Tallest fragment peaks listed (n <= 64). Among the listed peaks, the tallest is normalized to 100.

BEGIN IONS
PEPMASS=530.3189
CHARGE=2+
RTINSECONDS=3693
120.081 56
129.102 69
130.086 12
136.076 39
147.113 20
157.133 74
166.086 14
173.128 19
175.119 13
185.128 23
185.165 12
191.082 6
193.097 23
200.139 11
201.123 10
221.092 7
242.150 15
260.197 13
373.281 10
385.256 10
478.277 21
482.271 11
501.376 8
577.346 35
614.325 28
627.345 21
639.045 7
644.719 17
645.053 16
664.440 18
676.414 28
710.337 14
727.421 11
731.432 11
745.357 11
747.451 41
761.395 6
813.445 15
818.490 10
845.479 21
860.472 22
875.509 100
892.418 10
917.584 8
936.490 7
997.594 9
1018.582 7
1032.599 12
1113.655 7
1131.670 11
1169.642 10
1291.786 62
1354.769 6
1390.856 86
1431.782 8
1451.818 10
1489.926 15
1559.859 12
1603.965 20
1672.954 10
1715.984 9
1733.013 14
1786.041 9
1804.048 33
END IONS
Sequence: ALGAAVVGFVR - confident
Modified residues: none
Chemical formula: C49H82N14O12
Theoretical neutral mass: 1058.6237 Da
Mass error: -0.4 ppm
Measured neutral mass: 1058.623 Da
Identified fragments: y(1) +R (175.119), y(4) +GFV (478.277), y(5) +V (577.346), y(6) +V (676.414), y(7) +A (747.451), y(8) +A (818.490), y(9) +G (875.509), b(2) +AL (185.128), b(3) +G (242.150), a(2) (157.133), immonium F (120.081)

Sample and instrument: The digestion used trypsin. What were the spectra measured on? Orbitrap Exploris 480.